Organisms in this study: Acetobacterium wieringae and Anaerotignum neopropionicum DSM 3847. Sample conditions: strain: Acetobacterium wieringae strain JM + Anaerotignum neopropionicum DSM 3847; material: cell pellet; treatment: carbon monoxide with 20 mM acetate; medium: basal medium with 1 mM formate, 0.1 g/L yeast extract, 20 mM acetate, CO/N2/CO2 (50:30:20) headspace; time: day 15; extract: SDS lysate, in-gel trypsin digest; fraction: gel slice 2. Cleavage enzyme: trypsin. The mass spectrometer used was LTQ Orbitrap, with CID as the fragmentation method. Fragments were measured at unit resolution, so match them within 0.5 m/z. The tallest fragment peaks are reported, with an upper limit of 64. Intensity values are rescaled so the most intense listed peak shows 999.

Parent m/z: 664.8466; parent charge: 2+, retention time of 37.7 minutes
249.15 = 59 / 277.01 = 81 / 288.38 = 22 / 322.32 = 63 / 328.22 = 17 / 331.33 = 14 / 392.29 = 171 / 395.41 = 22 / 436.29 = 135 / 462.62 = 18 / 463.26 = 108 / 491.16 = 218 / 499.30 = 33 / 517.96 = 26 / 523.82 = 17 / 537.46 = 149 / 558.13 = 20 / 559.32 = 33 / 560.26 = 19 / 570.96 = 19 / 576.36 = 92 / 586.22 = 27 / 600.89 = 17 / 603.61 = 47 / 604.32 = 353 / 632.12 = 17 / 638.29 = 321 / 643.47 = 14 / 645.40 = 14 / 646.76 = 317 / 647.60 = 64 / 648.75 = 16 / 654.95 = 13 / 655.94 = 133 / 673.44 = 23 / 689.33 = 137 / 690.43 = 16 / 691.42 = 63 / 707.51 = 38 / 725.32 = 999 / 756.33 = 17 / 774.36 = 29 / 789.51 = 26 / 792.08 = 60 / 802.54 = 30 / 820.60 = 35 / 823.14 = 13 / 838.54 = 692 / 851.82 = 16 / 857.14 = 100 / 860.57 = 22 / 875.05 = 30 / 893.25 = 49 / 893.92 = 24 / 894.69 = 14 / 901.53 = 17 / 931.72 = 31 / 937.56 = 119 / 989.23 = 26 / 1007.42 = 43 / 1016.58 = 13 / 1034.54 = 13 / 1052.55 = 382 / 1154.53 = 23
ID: YLDVLSTTNFR
Estimated probability: 0.99
PTMs: none
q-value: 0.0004
Measured neutral mass: 1327.679 Da
Residues the ladder does not order: Y1-L2
Marked peaks: 322.32 = y_2; 436.29 = y_3; 537.46 = y_4; 638.29 = y_5; 725.32 = y_6; 838.54 = y_7; 937.56 = y_8; 1052.55 = y_9; 277.01 = b_2; 392.29 = b_3; 491.16 = b_4; 604.32 = b_5; 691.42 = b_6; 1007.42 = b_9; 1154.53 = b_10; 707.51 = y_6-H2O; 820.60 = y_7-H2O; 586.22 = b_5-H2O; 673.44 = b_6-H2O; 774.36 = b_7-H2O; 249.15 = a_2; 463.26 = a_4; 576.36 = a_5; 655.94 = parent-H2O 2+